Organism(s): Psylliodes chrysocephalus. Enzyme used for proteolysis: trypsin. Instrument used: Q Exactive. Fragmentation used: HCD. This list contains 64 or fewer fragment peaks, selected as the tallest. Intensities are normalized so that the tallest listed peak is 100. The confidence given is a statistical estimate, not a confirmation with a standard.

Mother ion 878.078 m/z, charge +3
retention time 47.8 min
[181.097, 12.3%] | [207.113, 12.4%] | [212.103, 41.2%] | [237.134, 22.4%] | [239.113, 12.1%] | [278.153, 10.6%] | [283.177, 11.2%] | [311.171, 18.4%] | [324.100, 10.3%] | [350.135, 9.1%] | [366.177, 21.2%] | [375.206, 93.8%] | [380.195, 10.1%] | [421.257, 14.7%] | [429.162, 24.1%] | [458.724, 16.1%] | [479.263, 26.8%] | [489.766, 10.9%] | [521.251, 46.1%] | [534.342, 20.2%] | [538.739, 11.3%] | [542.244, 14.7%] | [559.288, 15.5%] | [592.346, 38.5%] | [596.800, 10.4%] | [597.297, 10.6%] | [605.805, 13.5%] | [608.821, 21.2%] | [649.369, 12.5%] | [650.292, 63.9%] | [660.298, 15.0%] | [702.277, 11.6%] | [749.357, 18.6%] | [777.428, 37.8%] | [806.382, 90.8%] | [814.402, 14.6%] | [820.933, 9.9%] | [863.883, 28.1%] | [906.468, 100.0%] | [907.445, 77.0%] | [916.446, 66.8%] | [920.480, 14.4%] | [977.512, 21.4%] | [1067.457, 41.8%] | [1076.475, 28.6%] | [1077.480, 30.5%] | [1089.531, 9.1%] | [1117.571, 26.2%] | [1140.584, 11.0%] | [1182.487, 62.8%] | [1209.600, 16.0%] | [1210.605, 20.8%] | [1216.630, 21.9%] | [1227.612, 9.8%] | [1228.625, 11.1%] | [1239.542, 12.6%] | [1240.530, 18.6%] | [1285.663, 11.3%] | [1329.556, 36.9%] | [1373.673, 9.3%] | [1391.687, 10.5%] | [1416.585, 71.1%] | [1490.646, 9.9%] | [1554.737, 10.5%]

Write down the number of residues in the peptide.
The peptide has 23 residues.

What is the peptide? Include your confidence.
VHELLGQEPNVSFDC[Carbamidomethyl]TGVESC[Carbamidomethyl]VR (0.99)

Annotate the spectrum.
212.103 = internal PN | 237.134 = b2 | 311.171 = internal PNV | 350.135 = internal SFD | 366.177 = b3 | 380.195 = internal HEL | 479.263 = b4 | 521.251 = y4 | 559.288 = b10(2+) | 592.346 = b5 | 608.821 = b11(2+) | 649.369 = b6 | 650.292 = y5 | 660.298 = internal PNVSFD | 749.357 = y6 | 777.428 = b7 | 806.382 = y7 | 863.883 = y15(2+) | 906.468 = b8 | 1067.457 = y9 | 1077.480 = y19(2+) | 1117.571 = b10 | 1182.487 = y10 | 1216.630 = b11 | 1285.663 = b12-H2O | 1329.556 = y11 | 1416.585 = y12
Likely interfering peptide: ALVHIANSNGYSYYC[Carbamidomethyl]PSDEIPMK (3+, m/z 877.07): 278.153 = y2 | 375.206 = y3 | 421.257 = b4 | 534.342 = b5 | 916.446 = y8 | 977.512 = b10 | 1076.475 = y9 | 1140.584 = b11 | 1227.612 = b12 | 1239.542 = y10